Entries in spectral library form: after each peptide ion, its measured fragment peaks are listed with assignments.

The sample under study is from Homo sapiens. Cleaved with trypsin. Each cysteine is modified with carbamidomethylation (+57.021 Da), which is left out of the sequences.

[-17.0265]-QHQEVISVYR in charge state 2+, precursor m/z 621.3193
124.777/4;
221.096/4;
249.094/15 b2;
290.095/4;
312.151/6;
338.182/10 y2;
340.167/4;
345.154/4;
349.162/6 a3;
370.061/5;
377.155/45 b3;
381.216/8;
383.165/4;
437.247/13 y3;
464.186/5;
478.201/4 a4;
479.202/6;
485.092/6;
494.231/6;
495.767/4;
500.283/5;
503.265/4;
503.602/7;
505.210/5;
506.200/85 b4;
524.283/78 y4;
526.298/6;
537.305/6;
539.720/5;
544.314/5;
556.709/7;
558.761/5;
559.222/6;
561.251/5;
563.788/4;
577.272/19 a5;
579.297/4;
589.332/7;
598.794/5;
603.798/7;
605.267/71 b5;
606.301/9;
612.259/5;
612.309/11 precursor-H2O²⁺;
612.474/5;
612.724/6;
612.806/40 precursor-NH3²⁺;
613.321/5;
614.287/4;
615.272/5;
619.124/5;
627.789/5;
630.804/5;
637.368/100 y5;
647.318/15;
647.332/10;
669.822/6;
685.982/4;
690.362/6;
697.329/8;
718.350/15 b6;
725.345/5;
726.323/4;
733.324/4;
735.325/4;
736.438/46 y6;
736.810/5;
738.429/4;
745.342/4;
745.673/4;
760.410/12;
770.346/6;
775.368/4;
776.279/4;
787.393/4;
803.310/5;
812.416/4;
815.494/4;
842.387/5;
856.270/5;
865.477/78 y7;
875.439/8;
882.397/5;
886.437/4 b8-H2O;
889.370/4;
938.414/5;
939.429/7;
958.452/4;
976.504/5 y8-NH3;
976.534/5;
978.652/5;
993.536/38 y8;
993.569/5;
994.567/7;
1014.436/10;
1018.450/9;
1027.534/5;
1035.472/39;
1087.565/4;
1128.542/5
Estimated confidence: 99%